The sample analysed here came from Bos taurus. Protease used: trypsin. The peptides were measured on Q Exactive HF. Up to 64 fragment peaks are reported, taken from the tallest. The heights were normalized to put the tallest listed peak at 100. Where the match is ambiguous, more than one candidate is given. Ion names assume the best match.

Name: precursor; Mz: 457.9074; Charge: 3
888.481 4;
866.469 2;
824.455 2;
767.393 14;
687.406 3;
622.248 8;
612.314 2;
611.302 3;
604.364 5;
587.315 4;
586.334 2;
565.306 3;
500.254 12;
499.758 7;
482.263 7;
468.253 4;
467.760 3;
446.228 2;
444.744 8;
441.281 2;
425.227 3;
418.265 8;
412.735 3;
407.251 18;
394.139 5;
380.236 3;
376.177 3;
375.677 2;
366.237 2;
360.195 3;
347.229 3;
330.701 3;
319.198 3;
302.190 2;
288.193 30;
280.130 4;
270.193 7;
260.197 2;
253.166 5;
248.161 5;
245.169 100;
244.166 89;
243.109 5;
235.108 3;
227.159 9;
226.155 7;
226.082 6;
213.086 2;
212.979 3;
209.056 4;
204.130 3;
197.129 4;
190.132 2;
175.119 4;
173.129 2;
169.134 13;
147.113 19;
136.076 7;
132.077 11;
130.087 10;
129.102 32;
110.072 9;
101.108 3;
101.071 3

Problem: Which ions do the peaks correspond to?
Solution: y1 = 147.113; y2 = 260.197; y3 = 347.229; y4 = 418.265; y6 = 604.364; y10(2+) = 565.306; b2 = 243.109; y1-18 = 129.102; y1-17 = 130.087; y7-64 = 687.406; y9-18(2+) = 499.758; y9-17(2+) = 500.254; b2-17 = 226.082; imm(Q) = 101.071; imm(K) = 101.108; imm(H) = 110.072

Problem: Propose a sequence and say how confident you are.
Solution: NQLQHM(+15.99)SVASIK [99%]
Likely interfering peptide: LRHPVGVEYATK/3 at m/z 457.26, with y2 = 248.161; b2 = 270.193; y3 = 319.198; b3 = 407.251; y4 = 482.263; y5 = 611.302; y7 = 767.393